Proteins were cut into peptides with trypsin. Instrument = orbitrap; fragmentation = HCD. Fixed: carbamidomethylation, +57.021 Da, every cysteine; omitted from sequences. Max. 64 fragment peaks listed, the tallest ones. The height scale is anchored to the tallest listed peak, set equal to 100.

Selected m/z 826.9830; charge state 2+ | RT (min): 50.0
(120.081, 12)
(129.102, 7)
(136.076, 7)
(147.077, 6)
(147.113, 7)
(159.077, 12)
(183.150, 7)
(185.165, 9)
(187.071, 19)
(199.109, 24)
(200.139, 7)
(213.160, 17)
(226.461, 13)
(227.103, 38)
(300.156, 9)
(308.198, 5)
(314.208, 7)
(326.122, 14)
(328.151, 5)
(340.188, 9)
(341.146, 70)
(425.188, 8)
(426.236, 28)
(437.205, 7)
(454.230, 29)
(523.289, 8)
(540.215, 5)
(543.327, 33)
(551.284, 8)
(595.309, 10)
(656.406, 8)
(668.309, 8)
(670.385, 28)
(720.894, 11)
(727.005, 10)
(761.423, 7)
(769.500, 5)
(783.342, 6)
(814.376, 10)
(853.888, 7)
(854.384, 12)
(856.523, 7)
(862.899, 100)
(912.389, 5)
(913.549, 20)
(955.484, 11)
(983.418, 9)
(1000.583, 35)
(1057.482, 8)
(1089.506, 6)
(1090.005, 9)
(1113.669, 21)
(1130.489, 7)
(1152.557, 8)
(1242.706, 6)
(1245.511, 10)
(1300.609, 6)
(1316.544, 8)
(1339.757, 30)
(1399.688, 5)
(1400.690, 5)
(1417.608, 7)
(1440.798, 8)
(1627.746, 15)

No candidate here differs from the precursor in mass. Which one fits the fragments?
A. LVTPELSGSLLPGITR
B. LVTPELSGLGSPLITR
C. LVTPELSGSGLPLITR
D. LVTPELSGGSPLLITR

Candidate A, LVTPELSGSLLPGITR.

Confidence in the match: confident, 99%
Fragment assignments: 543.327 [y5] | 656.406 [y6] | 769.500 [y7] | 856.523 [y8] | 913.549 [y9] | 1000.583 [y10] | 1113.669 [y11] | 1242.706 [y12] | 1339.757 [y13] | 670.385 [y13++] | 1440.798 [y14] | 720.894 [y14++] | 213.160 [b2] | 314.208 [b3] | 761.423 [y15-H2O++] | 185.165 [a2] | 328.151 [int TPE] | 340.188 [int PEL]